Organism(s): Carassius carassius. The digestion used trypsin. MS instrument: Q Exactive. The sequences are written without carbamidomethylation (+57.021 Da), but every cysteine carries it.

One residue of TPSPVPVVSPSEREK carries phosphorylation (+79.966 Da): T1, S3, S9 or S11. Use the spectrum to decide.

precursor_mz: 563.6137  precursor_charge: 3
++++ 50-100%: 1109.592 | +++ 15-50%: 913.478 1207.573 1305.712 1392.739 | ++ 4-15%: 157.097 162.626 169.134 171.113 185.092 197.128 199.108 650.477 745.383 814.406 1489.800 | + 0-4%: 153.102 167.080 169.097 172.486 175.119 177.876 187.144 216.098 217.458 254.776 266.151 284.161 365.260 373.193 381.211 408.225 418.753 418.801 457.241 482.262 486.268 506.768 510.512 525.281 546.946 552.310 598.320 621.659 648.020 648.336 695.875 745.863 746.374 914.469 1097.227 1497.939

The modification is placed on S9, which gives TPSPVPVVS(+79.97)PSEREK. S9 accounts for y6++ at 373.193, y5+ at 648.336 and y6+ at 745.383, which S11 cannot do. There is a fit between b5+ at 482.262 and y10+ at 1207.573 and S9, and none between b5+ at 482.262 and y10+ at 1207.573 and S3. Take b2+ at 199.108, y13++ at 745.863 and y10+ at 1207.573: this evidence fits S9 and not T1.

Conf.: near certain
Fragment annotation:
- 157.10: int. PS-CO
- 167.08: int. PS-H2O
- 169.13: int. PV-CO
- 171.11: a2+
- 185.09: int. PS
- 197.13: int. PV
- 199.11: b2+
- 266.15: int. SPV-H2O
- 284.16: int. SPV
- 373.19: y6++
- 381.21: int. PSPV
- 457.24: y8-H3PO4++
- 482.26: b5+
- 506.77: y9-H3PO4++
- 648.34: y5+
- 745.38: y6+
- 745.86: y13++
- 814.41: y7-H3PO4+
- 913.48: y8-H3PO4+
- 1109.59: y10-H3PO4+
- 1207.57: y10+
- 1305.71: y12-H3PO4+
- 1392.74: y13-H3PO4+
- 1489.80: y14-H3PO4+